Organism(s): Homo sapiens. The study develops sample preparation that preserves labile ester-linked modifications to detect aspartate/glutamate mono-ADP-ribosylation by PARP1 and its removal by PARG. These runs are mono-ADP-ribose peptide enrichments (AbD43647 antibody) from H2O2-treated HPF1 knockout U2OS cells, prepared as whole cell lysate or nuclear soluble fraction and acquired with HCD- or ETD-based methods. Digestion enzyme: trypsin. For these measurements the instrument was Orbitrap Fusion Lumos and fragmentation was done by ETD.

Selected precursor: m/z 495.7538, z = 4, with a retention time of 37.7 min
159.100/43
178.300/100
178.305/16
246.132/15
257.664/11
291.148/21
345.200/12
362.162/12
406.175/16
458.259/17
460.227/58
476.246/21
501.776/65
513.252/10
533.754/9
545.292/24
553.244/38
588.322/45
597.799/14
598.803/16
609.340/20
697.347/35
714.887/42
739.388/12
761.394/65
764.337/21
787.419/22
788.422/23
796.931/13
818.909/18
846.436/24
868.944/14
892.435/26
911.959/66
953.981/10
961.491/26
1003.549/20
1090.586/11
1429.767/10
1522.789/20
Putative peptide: LC(+57.02)DFNPKSSKQAKDVSR
Confidence: 99%
Mods: carbamidomethylation on C2
Molecular formula: C83H138N26O28S
Intensity explained: 73%
Bond coverage: 13 of 16
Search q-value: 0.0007
Species: Homo sapiens
Observed mass: 1978.986 Da
Stretches of unproven order: L1-C2, N5-P6, Q11-A12
Annotation:
  159.10 z_1+
  246.13 z_2+
  291.15 c_2+
  345.20 z_3+
  406.18 c_3+
  458.26 z_8++
  460.23 z_4+
  476.25 y_4+
  501.78 z_9++
  533.75 c_9++
  545.29 z_10++
  553.24 c_4+
  588.32 z_5+
  597.80 c_10++
  609.34 z_11++
  697.35 c_12++
  714.89 z_13++
  761.39 c_13++
  764.34 c_6+
  787.42 z_7+
  788.42 z_14++
  818.91 c_14++
  892.44 c_7+
  911.96 c_16++
  1003.55 z_9+H+
  1090.59 z_10+H+
  1429.77 z_13+H+